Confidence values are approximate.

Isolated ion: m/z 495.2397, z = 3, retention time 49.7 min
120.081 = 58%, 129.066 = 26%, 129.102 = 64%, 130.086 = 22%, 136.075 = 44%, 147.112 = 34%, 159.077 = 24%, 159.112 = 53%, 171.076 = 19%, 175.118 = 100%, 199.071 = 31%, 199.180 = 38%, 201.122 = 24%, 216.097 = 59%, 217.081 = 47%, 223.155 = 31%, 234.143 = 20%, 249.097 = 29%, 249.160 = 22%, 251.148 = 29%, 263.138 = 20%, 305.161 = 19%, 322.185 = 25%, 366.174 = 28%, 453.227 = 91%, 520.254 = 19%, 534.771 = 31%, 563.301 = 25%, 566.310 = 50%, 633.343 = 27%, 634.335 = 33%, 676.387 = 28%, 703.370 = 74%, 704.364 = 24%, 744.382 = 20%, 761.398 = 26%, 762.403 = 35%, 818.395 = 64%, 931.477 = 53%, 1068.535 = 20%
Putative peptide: TN[Deamidated]AQHLDHIMFR
Confidence in the match: 95%
Competing matches: none in contention
Elemental formula: C64H98N20O19S | Precursor error: -4.4 ppm | Bond coverage: 9 of 11
Identified fragments: 120.08 -> imm. F; 175.12 -> y1; 199.07 -> b2-H2O; 217.08 -> b2; 223.16 -> int. HL-CO; 251.15 -> int. HL; 305.16 -> y2-NH3; 322.19 -> y2; 366.17 -> int. HLD; 453.23 -> y3; 534.77 -> y8(2+); 566.31 -> y4; 703.37 -> y5; 818.40 -> y6; 931.48 -> y7; 1068.54 -> y8

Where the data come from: The specimen is from Mus musculus. Recorded for this sample: material: male germ cells; fraction: fraction 2. Cleavage enzyme: trypsin. How were the spectra acquired? On Q Exactive HF, using HCD.